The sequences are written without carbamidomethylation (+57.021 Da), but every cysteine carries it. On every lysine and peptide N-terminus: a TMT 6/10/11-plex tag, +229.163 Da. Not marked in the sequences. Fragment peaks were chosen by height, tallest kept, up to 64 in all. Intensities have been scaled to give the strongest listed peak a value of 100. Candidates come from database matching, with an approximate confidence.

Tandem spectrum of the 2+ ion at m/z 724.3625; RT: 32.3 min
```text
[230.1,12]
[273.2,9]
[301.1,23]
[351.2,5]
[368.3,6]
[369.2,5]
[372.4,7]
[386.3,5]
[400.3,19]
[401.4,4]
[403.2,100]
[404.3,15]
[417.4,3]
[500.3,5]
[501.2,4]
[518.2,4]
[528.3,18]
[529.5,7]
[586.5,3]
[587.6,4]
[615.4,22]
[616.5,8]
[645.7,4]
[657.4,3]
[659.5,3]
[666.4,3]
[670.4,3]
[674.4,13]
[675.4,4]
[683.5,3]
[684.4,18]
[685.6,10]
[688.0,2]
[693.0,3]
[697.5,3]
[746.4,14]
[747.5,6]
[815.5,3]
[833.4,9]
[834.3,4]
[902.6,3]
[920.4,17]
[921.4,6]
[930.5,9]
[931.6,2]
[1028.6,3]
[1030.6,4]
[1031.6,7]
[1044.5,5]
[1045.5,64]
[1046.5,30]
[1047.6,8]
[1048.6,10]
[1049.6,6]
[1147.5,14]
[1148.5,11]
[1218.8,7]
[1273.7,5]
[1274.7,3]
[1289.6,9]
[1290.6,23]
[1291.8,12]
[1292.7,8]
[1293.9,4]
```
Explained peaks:
y4	403.2
y5	518.2
y7	746.4
y8	833.4
y9	920.4
y10	1048.6
y11	1147.5
b1	301.1
b2	400.3
b3	528.3
b4	615.4
b7	930.5
b8	1045.5
b11	1273.7
y4-NH3	386.3
b5-H2O	684.4
b8-NH3	1028.6
a1	273.2
a2	372.4
a5	674.4
b2 iso1	401.4
y4 iso1	404.3
b3 iso1	529.5
b4 iso1	616.5
y7 iso1	747.5
y8 iso1	834.3
y9 iso1	921.4
b7 iso1	931.6
b8 iso1	1046.5
y10 iso1	1049.6
y11 iso1	1148.5
b11 iso1	1274.7
Interpretation: AVQSSPMDGNGR
Confidence in the match: high, 99%
Modified residues: only the fixed ones
Theoretical neutral mass: 1446.7088 Da
Mass error: +1.1 ppm
Share of listed intensity explained: 73%
Backbone bonds with an ion: 8 of 11
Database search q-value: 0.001
Source protein: F5/8 type C domain-containing protein (PECAL_6P12200, A0A8J2X3Z6)
Protein positions: 37-48
Measured neutral mass: 1446.710 Da
Order not fixed by the main ion series: P6-M7, G9-G11

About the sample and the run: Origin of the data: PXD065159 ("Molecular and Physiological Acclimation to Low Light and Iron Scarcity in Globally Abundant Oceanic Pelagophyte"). This one is from Pelagomonas calceolata. Recorded for this sample: strain: CCMP1756; material: cells; medium: Aquil synthetic seawater; mixed conditions: iron replete, deplete and resupply at high and low light, day and night, plus pooled reference; fraction: 3. The digesting enzyme was trypsin. Instrument used: LTQ Orbitrap Velos. Fragmentation used: CID. Low-resolution MS/MS; allow 0.5 m/z on fragment masses.